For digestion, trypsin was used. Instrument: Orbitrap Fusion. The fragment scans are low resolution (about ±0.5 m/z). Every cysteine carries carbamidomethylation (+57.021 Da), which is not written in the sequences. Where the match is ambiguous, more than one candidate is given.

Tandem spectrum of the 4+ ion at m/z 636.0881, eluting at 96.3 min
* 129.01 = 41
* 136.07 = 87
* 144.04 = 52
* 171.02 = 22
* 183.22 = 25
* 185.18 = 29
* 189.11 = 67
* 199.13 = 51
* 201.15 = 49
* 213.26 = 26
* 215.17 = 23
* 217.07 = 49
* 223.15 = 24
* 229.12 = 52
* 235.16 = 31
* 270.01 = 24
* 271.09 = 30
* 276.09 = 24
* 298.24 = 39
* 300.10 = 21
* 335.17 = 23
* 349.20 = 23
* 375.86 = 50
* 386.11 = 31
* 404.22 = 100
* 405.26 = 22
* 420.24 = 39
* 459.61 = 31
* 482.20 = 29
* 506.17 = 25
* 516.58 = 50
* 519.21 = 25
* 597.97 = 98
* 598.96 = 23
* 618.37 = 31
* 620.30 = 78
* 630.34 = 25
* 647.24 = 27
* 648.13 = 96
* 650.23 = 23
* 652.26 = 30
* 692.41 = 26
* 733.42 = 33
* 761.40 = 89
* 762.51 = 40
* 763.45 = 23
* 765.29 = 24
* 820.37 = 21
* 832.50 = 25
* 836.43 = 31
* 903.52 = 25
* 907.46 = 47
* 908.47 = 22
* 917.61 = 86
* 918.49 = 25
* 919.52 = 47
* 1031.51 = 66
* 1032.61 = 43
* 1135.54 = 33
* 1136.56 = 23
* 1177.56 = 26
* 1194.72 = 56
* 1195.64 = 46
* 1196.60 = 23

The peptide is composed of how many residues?
23 residues.

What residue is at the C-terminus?
Lysine (K).

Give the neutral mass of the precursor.
A neutral mass of 2540.323 Da follows from (m/z − 1.00728) × 4.

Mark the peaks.
136.07 imm Y
189.11 a2
217.07 b2
404.22 y3
405.26 y3 isotope
519.21 y4
597.97 y10 2+
630.34 y5-H2O
647.24 y11 2+
652.26 b6
761.40 y6
762.51 y6 isotope
765.29 b7
832.50 b16-H2O 2+
836.43 b8
907.46 b9
908.47 b9 isotope
917.61 y8
918.49 y8 isotope
1031.51 y9
1032.61 y9 isotope
1135.54 b11
1136.56 b11 isotope
1177.56 y10-NH3
1194.72 y10
1195.64 y10 isotope

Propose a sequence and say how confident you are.
DTVQAHLAALDLVYNGVIEDTRK - 99%

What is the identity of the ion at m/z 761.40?
The peak at m/z 761.40 is the ion y6, which here means the last 6 residues (IEDTRK), charge 1+.

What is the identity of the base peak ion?
The peak at m/z 404.22 comes from y3, that is, the last 3 residues (TRK), charge 1+.

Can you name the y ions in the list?
y3, y4, y6, y8, y9, y10 and y11.

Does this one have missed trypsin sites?
1, located after R22.